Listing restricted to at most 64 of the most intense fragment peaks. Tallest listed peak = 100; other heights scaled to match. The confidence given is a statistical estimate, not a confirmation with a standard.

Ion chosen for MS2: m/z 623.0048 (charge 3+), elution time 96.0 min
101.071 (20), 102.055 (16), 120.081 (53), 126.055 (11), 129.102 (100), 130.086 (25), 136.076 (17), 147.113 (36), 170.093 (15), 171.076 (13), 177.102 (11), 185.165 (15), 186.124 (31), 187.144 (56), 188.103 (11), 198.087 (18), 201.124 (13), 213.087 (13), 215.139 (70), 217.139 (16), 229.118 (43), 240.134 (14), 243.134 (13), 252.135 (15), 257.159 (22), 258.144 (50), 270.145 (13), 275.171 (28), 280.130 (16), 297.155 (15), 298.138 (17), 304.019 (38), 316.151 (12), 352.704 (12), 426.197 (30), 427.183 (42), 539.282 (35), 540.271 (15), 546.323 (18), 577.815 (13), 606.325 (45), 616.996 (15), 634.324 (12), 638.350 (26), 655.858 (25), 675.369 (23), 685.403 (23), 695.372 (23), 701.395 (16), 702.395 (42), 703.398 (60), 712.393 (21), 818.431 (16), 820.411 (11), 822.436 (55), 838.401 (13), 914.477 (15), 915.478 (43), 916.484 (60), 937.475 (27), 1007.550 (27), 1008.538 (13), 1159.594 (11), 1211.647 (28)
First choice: QSVELVGFGKFETAVQK, probability 99%
Monoisotopic mass: 1865.9887 Da
Precursor error: +2.1 ppm
Share of listed intensity explained: 66%
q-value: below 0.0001
From protein: DNA-binding protein HU (hup, A0AAI8QHU3)
Neutral mass: 1865.993 Da
Order not fixed by the main ion series: Q1-E4, G9-K10, T13-V15
Identified fragments:
101.071 20 a1
102.055 16 imm E
120.081 53 imm F
126.055 11 ?
129.102 100 y1-H2O
130.086 25 y1-NH3
136.076 17 ?
147.113 36 y1
170.093 15 ?
171.076 13 ?
177.102 11 ?
185.165 15 ?
186.124 31 internal GK
187.144 56 ?
188.103 11 a2
198.087 18 b2-H2O
201.124 13 internal VE-CO
213.087 13 ?
215.139 70 internal EL-CO
217.139 16 ?
229.118 43 internal VE
240.134 14 ?
243.134 13 internal EL
252.135 15 ?
257.159 22 y2-H2O
258.144 50 y2-NH3
270.145 13 ?
275.171 28 y2
280.130 16 ?
297.155 15 b3-H2O
298.138 17 b3-NH3
304.019 38 ?
316.151 12 internal SVE
352.704 12 ?
426.197 30 b4-H2O
427.183 42 b4-NH3
539.282 35 b5-H2O
540.271 15 b5-NH3
546.323 18 y5
577.815 13 y10²⁺
606.325 45 y11²⁺
616.996 15 precursor-H2O³⁺
634.324 12 ?
638.350 26 b6-H2O
655.858 25 y12²⁺
675.369 23 y6
685.403 23 ?
695.372 23 b7-H2O
701.395 16 ?
702.395 42 ?
703.398 60 y13-H2O²⁺
712.393 21 y13²⁺
818.431 16 ?
820.411 11 ?
822.436 55 y7
838.401 13 ?
914.477 15 ?
915.478 43 ?
916.484 60 ?
937.475 27 ?
1007.550 27 y9
1008.538 13 ?
1159.594 11 ?
1211.647 28 y11

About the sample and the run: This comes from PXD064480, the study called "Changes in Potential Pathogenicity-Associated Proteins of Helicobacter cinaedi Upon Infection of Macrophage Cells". Source species: Helicobacter cinaedi CCUG 18818 = ATCC BAA-847. Recorded for this sample: strain: ATCC BAA-847. Digestion protease: trypsin. MS used: Q Exactive HF.